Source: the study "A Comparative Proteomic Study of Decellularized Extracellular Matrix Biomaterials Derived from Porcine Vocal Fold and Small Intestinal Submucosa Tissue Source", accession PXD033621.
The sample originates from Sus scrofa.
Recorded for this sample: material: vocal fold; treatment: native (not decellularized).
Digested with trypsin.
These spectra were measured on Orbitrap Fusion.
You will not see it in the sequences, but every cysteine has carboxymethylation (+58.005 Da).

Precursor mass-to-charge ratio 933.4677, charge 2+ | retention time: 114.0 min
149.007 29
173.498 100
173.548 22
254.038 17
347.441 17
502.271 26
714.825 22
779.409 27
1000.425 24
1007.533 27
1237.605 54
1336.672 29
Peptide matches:
1. GPDFLVTEVENGGFLGSK (about even)
Observed mass: 1864.921 Da
Fragment matches: {"y12": 1237.605, "y13": 1336.672, "y10": 1007.533, "y8": 779.409}